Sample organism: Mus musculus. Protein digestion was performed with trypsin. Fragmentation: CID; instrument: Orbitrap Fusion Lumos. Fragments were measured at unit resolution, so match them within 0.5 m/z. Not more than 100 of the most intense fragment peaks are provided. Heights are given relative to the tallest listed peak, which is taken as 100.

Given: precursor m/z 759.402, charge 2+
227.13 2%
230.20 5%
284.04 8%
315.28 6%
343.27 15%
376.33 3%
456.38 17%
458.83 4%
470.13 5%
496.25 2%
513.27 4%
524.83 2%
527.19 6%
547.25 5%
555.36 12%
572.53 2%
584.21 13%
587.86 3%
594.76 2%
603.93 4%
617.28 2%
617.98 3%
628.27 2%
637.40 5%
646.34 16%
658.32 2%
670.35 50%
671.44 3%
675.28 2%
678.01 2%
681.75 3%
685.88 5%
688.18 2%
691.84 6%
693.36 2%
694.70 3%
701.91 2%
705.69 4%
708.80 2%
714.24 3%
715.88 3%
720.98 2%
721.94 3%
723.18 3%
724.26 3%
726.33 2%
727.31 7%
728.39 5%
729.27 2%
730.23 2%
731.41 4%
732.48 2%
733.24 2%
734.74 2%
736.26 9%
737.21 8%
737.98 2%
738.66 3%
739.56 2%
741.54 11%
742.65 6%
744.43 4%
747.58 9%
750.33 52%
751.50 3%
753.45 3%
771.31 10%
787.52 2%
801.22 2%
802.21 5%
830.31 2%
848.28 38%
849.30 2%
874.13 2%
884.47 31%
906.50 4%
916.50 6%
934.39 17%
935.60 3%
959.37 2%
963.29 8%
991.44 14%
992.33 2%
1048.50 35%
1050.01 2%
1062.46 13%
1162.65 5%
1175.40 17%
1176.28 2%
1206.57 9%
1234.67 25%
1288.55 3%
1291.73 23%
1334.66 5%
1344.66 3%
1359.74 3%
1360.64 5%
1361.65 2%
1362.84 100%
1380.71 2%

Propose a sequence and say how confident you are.
[+229.1629]-IIVDTYGGWGAH (0.99)

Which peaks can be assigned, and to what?
- 1362.84: b11
- 750.33: prec-H2O(2+)
- 670.35: b4
- 848.28: y8
- 1048.50: b8
- 1234.67: b9
- 1291.73: b10
- 934.39: b6
- 456.38: b2
- 1175.40: y11
- 343.27: b1
- 991.44: b7
- 584.21: y6
- 1062.46: y10
- 555.36: b3
- 771.31: b5
- 1206.57: a9
- 284.04: y3
- 963.29: y9
- 916.50: b6-H2O
- 527.19: y5
- 315.28: a1
- 470.13: y4
- 906.50: a6
- 1344.66: b11-H2O
- 671.44: b4 iso1
- 753.45: b5-H2O
- 227.13: y2
- 830.31: y8-H2O
- 849.30: y8 iso1
- 992.33: b7 iso1
- 1176.28: y11 iso1

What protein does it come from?
S-adenosylmethionine synthase isoform type-1 (Mat1a, Q91X83), residues 267 to 278; number of other genes with the same peptide: 1.

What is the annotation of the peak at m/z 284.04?
The ion y3 gives the peak at m/z 284.04; it corresponds to the last 3 residues (GAH), charge 1+.